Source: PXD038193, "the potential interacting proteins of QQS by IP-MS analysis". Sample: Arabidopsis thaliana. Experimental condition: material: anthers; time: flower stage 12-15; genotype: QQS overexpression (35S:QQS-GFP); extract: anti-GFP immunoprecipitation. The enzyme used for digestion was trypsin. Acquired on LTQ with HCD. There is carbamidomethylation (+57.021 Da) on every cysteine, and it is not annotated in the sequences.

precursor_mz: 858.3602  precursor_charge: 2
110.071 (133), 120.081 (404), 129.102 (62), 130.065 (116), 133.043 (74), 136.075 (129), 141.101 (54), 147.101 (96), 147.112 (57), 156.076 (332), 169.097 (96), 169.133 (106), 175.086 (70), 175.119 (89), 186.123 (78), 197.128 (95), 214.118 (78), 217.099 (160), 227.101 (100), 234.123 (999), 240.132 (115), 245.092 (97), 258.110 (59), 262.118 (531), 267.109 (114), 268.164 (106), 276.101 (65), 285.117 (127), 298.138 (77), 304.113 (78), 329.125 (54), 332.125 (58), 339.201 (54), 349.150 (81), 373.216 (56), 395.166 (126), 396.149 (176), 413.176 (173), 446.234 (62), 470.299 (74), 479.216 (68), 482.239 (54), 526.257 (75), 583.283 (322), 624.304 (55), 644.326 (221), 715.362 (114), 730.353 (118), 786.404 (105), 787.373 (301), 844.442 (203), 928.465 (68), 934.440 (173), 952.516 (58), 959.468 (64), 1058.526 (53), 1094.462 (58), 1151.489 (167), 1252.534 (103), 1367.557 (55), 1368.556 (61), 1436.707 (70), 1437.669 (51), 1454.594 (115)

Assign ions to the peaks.
immonium H	110.071
immonium F	120.081
immonium C(cam)	133.043
y1	156.076
a2	234.123
b2-NH3	245.092
int QE	258.110
b2	262.118
y2-H2O	267.109
y2	285.117
int SDT	304.113
b3-NH3	332.125
b3	349.150
y3-H2O	395.166
y3-NH3	396.149
y3	413.176
y4	526.257
y5	583.283
y6	730.353
y7	787.373
y8	934.440
y9	1094.462
y10	1151.489
y11	1252.534
y12	1367.557
y12 M+1	1368.556
y13	1454.594

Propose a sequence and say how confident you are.
- NFSDTGCFGFGIQEH | 0.99